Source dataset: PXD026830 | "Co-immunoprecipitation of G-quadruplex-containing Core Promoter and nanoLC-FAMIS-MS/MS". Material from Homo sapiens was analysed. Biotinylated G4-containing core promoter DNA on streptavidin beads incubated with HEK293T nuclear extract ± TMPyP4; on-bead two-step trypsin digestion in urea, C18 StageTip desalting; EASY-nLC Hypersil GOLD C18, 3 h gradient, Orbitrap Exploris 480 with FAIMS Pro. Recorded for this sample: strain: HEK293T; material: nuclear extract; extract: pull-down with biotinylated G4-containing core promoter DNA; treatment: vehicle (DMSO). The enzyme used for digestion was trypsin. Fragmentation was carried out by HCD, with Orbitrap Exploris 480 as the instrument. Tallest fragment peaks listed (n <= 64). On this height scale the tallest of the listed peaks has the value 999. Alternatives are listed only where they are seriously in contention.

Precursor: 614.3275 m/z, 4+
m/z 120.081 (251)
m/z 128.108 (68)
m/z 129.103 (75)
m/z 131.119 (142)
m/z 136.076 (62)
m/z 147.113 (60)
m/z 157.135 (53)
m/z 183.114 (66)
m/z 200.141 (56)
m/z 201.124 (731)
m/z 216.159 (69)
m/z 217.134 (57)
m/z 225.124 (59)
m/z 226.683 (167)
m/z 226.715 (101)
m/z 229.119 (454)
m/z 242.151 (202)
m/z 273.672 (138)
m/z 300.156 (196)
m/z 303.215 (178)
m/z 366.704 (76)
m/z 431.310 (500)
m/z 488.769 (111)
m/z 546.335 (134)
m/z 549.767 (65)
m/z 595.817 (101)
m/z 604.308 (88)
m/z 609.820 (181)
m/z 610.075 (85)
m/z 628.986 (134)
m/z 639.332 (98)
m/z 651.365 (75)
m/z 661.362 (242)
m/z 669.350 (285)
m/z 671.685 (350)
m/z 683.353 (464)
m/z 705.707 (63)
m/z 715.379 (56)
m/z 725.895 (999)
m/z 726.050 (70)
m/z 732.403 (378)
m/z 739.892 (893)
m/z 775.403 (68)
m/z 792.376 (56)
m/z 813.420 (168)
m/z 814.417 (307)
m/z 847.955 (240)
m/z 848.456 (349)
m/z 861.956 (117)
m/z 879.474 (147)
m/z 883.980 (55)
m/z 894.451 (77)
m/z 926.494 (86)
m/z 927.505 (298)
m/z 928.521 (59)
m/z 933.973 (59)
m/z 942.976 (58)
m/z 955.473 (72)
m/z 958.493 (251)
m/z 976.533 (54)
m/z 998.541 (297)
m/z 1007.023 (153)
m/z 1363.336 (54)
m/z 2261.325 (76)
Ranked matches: no peptide assigned